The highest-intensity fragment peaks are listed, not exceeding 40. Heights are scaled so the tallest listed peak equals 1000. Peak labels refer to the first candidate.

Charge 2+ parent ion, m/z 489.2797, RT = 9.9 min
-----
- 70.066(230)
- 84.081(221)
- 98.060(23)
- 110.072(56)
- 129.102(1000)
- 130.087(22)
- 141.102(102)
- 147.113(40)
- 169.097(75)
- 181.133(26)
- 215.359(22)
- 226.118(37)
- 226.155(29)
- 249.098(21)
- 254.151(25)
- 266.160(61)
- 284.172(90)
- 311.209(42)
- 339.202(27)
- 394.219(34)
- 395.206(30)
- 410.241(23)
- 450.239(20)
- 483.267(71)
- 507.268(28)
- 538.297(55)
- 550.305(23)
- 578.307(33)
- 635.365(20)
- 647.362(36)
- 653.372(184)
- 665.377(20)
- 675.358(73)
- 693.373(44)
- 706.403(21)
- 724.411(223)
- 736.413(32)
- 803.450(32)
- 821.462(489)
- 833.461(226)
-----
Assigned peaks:
  129.102 a1
  821.462 y8
  70.066 imm. P
  724.411 y7
  84.081 imm. K-NH3
  653.372 y6
  141.102 PA-CO internal
  284.172 y2
  169.097 PA internal
  483.267 y4
  266.160 y2-H2O
  110.072 imm. H
  538.297 PAGLAQ internal
  147.113 y1
  226.118 PAG internal
  394.219 y3-H2O
  395.206 y3-NH3
  226.155 a2
  339.202 PAGL internal
  254.151 b2
  410.241 PAGLA internal
  130.087 y1-NH3
Suggested sequence: (cam)-VPAGLAQHK
Confidence: probable
Mods: carbamidomethylation on the N-terminus
Monoisotopic mass: 976.5454 Da
Bond coverage: 6 of 8
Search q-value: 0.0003
Protein match: Decorin (Dcn, P28654)
Species: Mus musculus
Neutral mass: 976.545 Da

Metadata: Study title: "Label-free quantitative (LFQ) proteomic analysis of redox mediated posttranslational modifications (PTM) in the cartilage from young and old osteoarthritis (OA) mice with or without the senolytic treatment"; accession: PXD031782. The biological source of the sample is Mus musculus. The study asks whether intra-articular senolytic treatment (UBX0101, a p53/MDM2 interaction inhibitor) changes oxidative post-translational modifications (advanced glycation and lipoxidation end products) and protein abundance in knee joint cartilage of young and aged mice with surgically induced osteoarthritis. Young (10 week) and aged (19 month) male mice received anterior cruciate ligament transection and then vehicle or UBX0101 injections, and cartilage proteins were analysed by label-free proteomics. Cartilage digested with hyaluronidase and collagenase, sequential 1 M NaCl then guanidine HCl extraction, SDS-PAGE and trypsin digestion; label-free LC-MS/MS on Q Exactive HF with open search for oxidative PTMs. Sample conditions: strain: C57BL/6; material: knee joint cartilage; health: osteoarthritis (anterior cruciate ligament transection). Protein digestion was performed with trypsin. Instrument: Q Exactive HF.